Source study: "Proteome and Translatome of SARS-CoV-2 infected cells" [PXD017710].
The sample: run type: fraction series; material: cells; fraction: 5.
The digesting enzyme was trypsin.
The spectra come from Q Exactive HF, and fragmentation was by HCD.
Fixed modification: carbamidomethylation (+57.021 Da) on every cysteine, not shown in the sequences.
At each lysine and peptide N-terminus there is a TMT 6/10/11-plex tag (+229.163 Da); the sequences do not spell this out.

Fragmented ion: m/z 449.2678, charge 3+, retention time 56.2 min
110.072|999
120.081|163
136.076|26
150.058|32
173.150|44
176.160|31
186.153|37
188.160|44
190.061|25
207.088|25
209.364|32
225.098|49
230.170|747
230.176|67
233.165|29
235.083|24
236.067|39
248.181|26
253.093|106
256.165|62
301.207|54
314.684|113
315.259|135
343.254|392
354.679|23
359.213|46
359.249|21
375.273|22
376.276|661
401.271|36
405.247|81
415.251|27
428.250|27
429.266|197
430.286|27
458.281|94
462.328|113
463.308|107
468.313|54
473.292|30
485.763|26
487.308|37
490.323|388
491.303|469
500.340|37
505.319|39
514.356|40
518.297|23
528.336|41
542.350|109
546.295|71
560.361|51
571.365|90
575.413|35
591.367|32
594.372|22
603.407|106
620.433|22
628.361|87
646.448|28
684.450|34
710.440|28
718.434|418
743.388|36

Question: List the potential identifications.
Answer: {"LFLDHDK": "99%"}

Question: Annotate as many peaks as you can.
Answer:
m/z 110.072: H immonium
m/z 120.081: F immonium
m/z 225.098: internal DH-CO
m/z 230.170: whole tag
m/z 253.093: internal DH
m/z 314.684: y3²⁺
m/z 315.259: a1
m/z 343.254: b1
m/z 359.249: y1-NH3
m/z 376.276: y1
m/z 428.250: b5²⁺
m/z 462.328: a2
m/z 473.292: y2-H2O
m/z 485.763: b6²⁺
m/z 490.323: b2
m/z 491.303: y2
m/z 575.413: a3
m/z 603.407: b3
m/z 628.361: y3
m/z 718.434: b4
m/z 743.388: y4